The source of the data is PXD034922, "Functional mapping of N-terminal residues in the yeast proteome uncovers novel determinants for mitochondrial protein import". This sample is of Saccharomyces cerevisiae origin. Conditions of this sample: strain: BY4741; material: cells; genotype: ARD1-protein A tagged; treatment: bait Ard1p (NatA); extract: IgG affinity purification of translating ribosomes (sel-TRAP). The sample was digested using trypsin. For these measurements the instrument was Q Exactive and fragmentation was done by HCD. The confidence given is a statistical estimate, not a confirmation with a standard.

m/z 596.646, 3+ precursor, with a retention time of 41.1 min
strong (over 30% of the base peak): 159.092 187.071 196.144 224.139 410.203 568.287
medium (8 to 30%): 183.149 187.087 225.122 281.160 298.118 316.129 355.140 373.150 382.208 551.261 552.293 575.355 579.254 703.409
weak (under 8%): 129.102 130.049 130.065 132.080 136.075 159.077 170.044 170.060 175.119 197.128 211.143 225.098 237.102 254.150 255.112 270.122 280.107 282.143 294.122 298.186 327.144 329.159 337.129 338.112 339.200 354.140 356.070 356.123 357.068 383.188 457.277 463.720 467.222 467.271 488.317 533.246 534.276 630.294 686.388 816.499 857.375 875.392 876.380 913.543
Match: SHEIYSGTPIQSISLR - strong, 90%
PTMs: none
Monoisotopic mass: 1786.9214 Da
Share of listed intensity explained: 9%
Bonds covered: 10 of 15
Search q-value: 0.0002
Protein's organism: Saccharomyces cerevisiae
Measured neutral mass: 1786.916 Da
Explained peaks: Y immonium at 136.08 | y1 at 175.12 | b2 at 225.10 | b3 at 354.14 | y8 2+ at 457.28 | b4 at 467.22 | y4 at 488.32 | y5 at 575.36 | b5 at 630.29 | y6-NH3 at 686.39 | y6 at 703.41 | y7 at 816.50 | b8-H2O at 857.38 | b8 at 875.39 | y8 at 913.54